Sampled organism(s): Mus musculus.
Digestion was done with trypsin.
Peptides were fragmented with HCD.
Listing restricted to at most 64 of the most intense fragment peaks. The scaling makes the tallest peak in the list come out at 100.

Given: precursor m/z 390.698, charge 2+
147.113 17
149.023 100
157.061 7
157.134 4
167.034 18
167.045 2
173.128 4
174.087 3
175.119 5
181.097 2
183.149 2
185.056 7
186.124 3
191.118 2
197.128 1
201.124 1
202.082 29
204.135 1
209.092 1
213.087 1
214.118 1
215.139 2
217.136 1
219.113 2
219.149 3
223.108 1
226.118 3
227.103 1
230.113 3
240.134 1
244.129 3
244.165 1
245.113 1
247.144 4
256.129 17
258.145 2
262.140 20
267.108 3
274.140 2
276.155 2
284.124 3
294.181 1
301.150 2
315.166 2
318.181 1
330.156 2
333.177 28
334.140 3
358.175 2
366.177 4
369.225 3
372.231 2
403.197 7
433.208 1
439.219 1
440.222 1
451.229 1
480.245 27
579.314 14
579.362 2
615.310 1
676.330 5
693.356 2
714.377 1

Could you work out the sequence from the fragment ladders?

The precursor has m/z 390.698 and charge 2+, which gives a neutral mass of 779.381 Da.

y series | from C-terminus | start H2O + H+ (19.018):
y1 147.113: +128.095 = K
y2 262.140: +115.027 = D
y3 333.177: +71.037 = A
y4 480.245: +147.068 = F
y5 579.314: +99.069 = V
y6 693.356: +114.042 = N
Remaining mass between the last y ion and MH+: 87.03 = S

b fragments, read from the N-terminus, starting with one proton (1.007):
b2 202.082: +201.075 = perhaps N + S (order unknown)
b3 301.150: +99.068 = V

SNVFADK is the matched peptide, and its calculated mass is 779.381 Da.

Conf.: 99%
Peak identities:
ion	m/z
b2	202.08
y3	333.18
y4	480.25
y2	262.14
y1	147.11
y5	579.31
b2-NH3	185.06
y6-NH3	676.33
int VF	247.14
int FAD	334.14
int VF-CO	219.15
a2	174.09
y2-H2O	244.13
b3-NH3	284.12
int NV-CO	186.12
y6	693.36
b3	301.15
int FA	219.11
y3-H2O	315.17
int FA-CO	191.12
y2-NH3	245.11
int VFAD	433.21
int NV	214.12
int VFA	318.18